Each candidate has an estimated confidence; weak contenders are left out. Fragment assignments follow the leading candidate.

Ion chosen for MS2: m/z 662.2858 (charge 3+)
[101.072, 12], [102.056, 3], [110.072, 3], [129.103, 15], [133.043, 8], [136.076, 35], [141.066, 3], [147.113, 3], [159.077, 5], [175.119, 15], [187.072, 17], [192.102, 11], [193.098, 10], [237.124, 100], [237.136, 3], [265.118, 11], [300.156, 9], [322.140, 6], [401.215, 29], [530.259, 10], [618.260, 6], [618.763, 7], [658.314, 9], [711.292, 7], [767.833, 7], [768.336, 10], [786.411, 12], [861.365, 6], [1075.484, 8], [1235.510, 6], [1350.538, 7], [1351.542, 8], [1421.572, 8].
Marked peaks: 101.072 is immonium Q; 102.056 is immonium E; 133.043 is immonium C(cam); 136.076 is immonium Y; 159.077 is internal GE-CO; 175.119 is y(1); 187.072 is internal GE; 192.102 is y(3)-H2O^2; 237.124 is a(2); 265.118 is b(2); 300.156 is internal GEL; 322.140 is b(3); 401.215 is y(3); 530.259 is y(4); 618.260 is y(9)^2; 618.763 is y(9)^2 M+1; 658.314 is y(5); 711.292 is y(11)^2; 767.833 is y(12)^2; 768.336 is y(12)^2 M+1; 786.411 is y(6); 1075.484 is y(8); 1235.510 is y(9); 1350.538 is y(10); 1351.542 is y(10) M+1; 1421.572 is y(11)
Peptide: TYGELADC(+57.02)C(+57.02)EKQEPER
Confidence: 0.99
Close rivals: n/a
Modified residues: carbamidomethylation on C8 and carbamidomethylation on C9
Calculated mass: 1983.8302 Da
Matched intensity: 89%
Source protein: Albumin (ALB, P35747)
Residues: 107-122
Precursor neutral mass: 1983.836 Da
Order not shown by the fragments: T1-Y2, C9-E10, P14-E15

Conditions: Organism of origin: Equus caballus. Sample details: material: synovial fluid; extract: native (no depletion). Proteins were proteolysed with trypsin. The data come from Q Exactive.